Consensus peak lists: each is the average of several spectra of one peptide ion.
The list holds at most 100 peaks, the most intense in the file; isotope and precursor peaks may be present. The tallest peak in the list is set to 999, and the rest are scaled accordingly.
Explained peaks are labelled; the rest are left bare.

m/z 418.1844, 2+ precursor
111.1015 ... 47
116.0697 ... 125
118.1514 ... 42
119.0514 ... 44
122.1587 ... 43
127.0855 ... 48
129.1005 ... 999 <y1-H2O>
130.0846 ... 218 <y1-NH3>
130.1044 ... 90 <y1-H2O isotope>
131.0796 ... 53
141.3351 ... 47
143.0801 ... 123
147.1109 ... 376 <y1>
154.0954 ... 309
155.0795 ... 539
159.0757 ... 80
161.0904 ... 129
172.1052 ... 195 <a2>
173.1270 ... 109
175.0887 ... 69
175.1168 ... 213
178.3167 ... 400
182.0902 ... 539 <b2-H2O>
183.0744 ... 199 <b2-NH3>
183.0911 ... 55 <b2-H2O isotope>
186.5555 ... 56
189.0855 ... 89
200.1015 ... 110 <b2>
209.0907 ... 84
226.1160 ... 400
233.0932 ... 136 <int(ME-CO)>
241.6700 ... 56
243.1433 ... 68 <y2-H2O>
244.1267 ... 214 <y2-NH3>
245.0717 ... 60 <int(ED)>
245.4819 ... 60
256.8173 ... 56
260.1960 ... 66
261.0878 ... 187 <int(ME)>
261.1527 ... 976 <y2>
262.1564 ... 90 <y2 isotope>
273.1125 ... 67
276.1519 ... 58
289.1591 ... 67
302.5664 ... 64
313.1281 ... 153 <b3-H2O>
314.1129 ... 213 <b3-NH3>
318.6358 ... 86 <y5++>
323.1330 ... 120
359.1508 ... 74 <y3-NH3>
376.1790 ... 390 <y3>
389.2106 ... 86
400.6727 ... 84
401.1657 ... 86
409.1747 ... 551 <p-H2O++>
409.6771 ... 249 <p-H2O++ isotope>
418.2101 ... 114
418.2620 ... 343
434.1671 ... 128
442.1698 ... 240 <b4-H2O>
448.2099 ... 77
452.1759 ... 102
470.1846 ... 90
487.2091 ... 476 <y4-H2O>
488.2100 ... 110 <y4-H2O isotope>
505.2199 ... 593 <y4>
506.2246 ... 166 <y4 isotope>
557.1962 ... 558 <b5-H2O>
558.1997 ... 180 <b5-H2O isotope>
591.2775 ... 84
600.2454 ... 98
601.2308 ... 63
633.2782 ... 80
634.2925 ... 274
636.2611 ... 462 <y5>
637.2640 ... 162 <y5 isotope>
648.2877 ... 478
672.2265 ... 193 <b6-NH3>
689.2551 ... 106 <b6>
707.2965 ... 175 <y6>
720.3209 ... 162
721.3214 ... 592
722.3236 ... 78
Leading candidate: QAMEDNK, probability 0.99
Formula: C32H54N10O14S | Matched intensity: 59% | Backbone bonds with an ion: 6 of 6 | Protein's organism: Escherichia coli

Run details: Organism of origin: Escherichia coli. Ions fragmented via HCD.